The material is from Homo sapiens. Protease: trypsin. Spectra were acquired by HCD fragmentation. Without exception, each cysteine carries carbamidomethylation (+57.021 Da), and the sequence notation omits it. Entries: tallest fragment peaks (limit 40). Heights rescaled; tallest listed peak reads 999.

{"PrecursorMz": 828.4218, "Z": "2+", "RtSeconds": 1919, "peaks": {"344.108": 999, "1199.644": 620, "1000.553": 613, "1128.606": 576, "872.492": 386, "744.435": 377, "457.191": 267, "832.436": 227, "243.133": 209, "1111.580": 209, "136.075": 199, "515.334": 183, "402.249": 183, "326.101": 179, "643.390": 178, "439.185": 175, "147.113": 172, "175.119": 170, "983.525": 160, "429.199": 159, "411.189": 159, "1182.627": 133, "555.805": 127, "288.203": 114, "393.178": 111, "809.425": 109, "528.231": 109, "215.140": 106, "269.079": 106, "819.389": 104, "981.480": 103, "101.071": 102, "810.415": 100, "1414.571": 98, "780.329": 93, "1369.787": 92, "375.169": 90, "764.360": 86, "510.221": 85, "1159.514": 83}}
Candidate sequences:
#1 (+42.01)-EDGLAQQQTQLNLR | confident, 99%
Elemental formula: C68H114N22O26 | Monoisotopic mass: 1654.8275 Da | Source protein: Fatty acid synthase (FASN, P49327) | Position in protein: 2207-2220 | Organism: Homo sapiens
Interpreted peaks: 101.071 is imm(Q); 175.119 is y(1); 269.079 is b(2)-H2O; 288.203 is y(2); 326.101 is b(3)-H2O; 344.108 is b(3); 402.249 is y(3); 429.199 is a(4); 439.185 is b(4)-H2O; 457.191 is b(4); 510.221 is b(5)-H2O; 515.334 is y(4); 528.231 is b(5); 555.805 is y(9)-H2O++; 643.390 is y(5); 744.435 is y(6); 872.492 is y(7); 983.525 is y(8)-NH3; 1000.553 is y(8); 1111.580 is y(9)-NH3; 1128.606 is y(9); 1182.627 is y(10)-NH3; 1199.644 is y(10)